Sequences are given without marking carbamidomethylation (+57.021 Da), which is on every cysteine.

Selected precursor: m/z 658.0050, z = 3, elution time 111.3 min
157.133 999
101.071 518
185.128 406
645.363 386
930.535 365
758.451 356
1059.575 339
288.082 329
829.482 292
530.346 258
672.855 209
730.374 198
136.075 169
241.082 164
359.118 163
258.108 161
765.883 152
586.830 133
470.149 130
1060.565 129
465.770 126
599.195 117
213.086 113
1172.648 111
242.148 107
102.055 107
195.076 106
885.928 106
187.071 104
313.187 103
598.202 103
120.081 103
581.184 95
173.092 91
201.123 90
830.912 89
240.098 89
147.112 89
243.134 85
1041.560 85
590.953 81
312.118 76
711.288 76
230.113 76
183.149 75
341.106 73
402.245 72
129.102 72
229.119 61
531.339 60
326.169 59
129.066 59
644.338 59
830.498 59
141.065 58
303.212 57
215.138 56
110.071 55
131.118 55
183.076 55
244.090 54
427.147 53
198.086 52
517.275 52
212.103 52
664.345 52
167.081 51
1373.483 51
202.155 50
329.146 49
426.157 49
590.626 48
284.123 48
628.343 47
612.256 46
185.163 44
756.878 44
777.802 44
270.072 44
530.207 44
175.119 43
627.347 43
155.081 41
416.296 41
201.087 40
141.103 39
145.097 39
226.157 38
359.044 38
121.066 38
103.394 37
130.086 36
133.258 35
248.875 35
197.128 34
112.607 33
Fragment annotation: 147.112: y1 +K, 303.212: y2 +R, 416.296: y3 +L, 530.346: y4 +N, 645.363: y5 +D, 758.451: y6 +I, 829.482: y7 +A, 930.535: y8 +T, 465.770: y8++, 1059.575: y9 +E, 1172.648: y10 +I, 586.830: y10++, 644.338: y11++ +D, 672.855: y12++ +G, 730.374: y13++ +D, 765.883: y14++ +A, 185.128: b2 +AL, 313.187: b3 +Q, 129.102: y1-H2O, 130.086: y1-NH3, 627.347: y5-H2O, 628.343: y5-NH3, 1041.560: y9-H2O, 664.345: y12-NH3++, 756.878: y14-H2O++, 885.928: y16-NH3++, 157.133: a2, 145.097: internal-TA-CO, 155.081: internal-TA-H2O, 173.092: internal-TA, 183.076: internal-EA-H2O, 187.071: internal-AD, 201.087: internal-EA, 201.123: internal-DI-CO, 215.138: internal-IE-CO, 229.119: internal-DI, 230.113: internal-QE-CO, 240.098: internal-QE-H2O, 242.148: internal-LQ, 243.134: internal-IE, 244.090: internal-ADG, 258.108: internal-QE, 288.082: internal-DGD, 329.146: internal-QEA, 359.118: internal-ADGD, 101.071: Q immonium, 102.055: E immonium
Assignment: ALQEADGDIETAIDNLRK - firm, 99%
Chemical formula: C82H138N24O32
Share of listed intensity explained: 70%
Backbone bonds with an ion: 16 of 17
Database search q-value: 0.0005
Order not shown by the fragments: A1-L2

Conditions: Peptides were generated by digestion with trypsin. Acquisition: HCD on Q Exactive.